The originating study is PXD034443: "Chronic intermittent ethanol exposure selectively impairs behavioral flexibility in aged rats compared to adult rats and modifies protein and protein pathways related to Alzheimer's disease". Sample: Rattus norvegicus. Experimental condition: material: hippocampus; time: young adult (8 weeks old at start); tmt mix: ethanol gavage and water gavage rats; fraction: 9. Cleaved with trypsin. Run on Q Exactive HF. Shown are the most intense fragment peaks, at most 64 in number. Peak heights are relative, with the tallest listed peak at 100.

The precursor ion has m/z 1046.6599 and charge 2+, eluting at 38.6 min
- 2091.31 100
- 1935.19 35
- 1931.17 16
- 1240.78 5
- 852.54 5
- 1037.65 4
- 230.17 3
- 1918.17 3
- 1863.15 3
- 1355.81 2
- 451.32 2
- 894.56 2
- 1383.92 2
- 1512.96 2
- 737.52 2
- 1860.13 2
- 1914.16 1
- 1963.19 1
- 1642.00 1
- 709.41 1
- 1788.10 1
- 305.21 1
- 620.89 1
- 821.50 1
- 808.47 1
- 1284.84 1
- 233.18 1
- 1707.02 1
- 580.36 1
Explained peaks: 1240.78 y5+ | 852.54 b2+ | 1037.65 parent-H2O++ | 1355.81 y6+ | 451.32 y1+ | 1383.92 b4+ | 1512.96 b5+ | 737.52 b1+ | 1642.00 b6+ | 709.41 y3+ | 305.21 whole tag | 620.89 y5++ | 821.50 b6++ | 808.47 y4+ | 1284.84 b3+ | 580.36 y2+
Sequences that fit:
1. [TMTpro]-K[TMTpro]DK[TMTpro]VEEK[TMTpro] (99%)
PTMs: a TMTpro tag on the N-terminus, a TMTpro tag on K1, a TMTpro tag on K3 and a TMTpro tag on K7
Elemental formula: C69[13C]28H166N14[15N]8O26
Explained intensity: 16%
Bonds covered: 6 of 6
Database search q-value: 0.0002
Source protein: Parathymosin (Ptms, P04550)
Protein positions: 21-27
Neutral mass: 2091.305 Da